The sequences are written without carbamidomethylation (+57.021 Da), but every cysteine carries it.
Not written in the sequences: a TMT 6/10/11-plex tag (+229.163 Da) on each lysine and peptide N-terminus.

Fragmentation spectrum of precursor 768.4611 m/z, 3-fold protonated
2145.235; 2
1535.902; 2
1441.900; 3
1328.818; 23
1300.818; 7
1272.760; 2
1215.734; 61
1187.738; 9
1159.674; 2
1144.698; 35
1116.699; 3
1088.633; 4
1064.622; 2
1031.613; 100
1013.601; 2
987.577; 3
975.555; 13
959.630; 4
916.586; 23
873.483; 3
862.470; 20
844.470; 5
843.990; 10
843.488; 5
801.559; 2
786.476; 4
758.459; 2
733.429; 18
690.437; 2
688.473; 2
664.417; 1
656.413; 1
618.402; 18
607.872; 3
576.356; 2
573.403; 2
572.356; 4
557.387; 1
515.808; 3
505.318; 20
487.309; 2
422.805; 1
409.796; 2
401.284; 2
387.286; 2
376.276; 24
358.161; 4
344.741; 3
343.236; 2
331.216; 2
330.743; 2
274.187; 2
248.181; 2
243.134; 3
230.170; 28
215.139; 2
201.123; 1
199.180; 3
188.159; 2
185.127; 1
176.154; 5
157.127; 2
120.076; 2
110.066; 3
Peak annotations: y1 +K = 376.276 | y2 +E = 505.318 | y3 +L = 618.402 | y4 +D = 733.429 | y5 +E = 862.470 | y6 +L = 975.555 | y7 +L = 1088.633 | y8 +A = 1159.674 | y9 +L = 1272.760 | b1 +T = 331.216 | b2 +K = 688.473 | b2^2+ = 344.741 | b3 +L = 801.559 | b3^2+ = 401.284 | b4 +D = 916.586 | b5 +D = 1031.613 | b6 +L = 1144.698 | b7 +A = 1215.734 | b8 +L = 1328.818 | b9 +L = 1441.900 | b11^2+ +ED = 843.488 | y2-H2O = 487.309 | b5-H2O = 1013.601 | a6 = 1116.699 | a7 = 1187.738 | a8 = 1300.818 | int. LA = 185.127 | int. LE-CO = 215.139 | int. LE = 243.134 | int. LED = 358.161 | intact tag = 230.170
Suggested sequence: TKLDDLALLEDLEK (secure, 99%)
Formula: C95[13C]12H182N19[15N]3O32
Theoretical neutral mass: 2302.3604 Da
Cleavages seen: 13 of 13
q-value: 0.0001
Protein match: Serine/threonine-protein kinase PRP4 homolog (PRP4K, Q13523)
Protein positions: 98-111
Protein's organism: Homo sapiens
Observed mass: 2302.361 Da

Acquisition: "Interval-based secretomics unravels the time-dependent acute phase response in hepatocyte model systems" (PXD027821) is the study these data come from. Sample from Homo sapiens. Conditions of this sample: material: secretome (cell culture supernatant). The proteins underwent trypsin digestion. Instrument of acquisition: Q Exactive.